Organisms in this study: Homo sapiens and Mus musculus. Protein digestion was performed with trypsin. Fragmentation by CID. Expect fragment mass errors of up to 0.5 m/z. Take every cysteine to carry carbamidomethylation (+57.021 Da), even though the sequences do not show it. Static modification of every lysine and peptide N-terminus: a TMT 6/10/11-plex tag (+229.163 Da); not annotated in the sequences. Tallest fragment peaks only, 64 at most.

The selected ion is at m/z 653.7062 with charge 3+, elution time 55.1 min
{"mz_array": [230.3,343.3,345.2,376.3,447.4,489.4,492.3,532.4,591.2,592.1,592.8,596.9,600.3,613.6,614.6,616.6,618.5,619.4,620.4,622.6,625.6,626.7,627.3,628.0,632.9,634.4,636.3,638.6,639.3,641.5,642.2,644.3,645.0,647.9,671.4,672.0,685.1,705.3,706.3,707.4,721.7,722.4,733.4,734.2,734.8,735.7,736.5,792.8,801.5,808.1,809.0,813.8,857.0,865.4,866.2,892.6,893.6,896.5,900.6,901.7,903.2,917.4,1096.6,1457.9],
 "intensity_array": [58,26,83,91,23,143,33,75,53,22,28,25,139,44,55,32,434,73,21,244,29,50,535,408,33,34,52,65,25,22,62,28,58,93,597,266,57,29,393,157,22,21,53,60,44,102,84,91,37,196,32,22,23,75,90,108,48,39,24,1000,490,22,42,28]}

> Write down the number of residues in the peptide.
A total of 10 residues.

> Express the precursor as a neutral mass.
1958.097 Da, from (m/z − 1.00728) × 3.

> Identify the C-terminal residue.
K, lysine.

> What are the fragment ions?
{"376.3": "y1 +K", "489.4": "y2 +L", "618.5": "y3 +E", "733.4": "y4 +D", "896.5": "y5 +Y", "627.3": "y6++ +K", "685.1": "y7++ +D", "808.1": "y9++ +FV", "345.2": "b1 +D", "492.3": "b2 +F", "706.3": "b4 +VD", "532.4": "b5++ +K", "671.4": "b7++ +YD", "735.7": "b8++ +E", "792.8": "b9++ +L", "647.9": "prec-H2O+++", "619.4": "y3 13C", "707.4": "b4 13C"}

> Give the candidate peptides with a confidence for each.
1. DFVDKYDELK, confident, 99%

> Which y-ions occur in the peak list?
y1, y2, y3, y4, y5, y6, y7 and y9.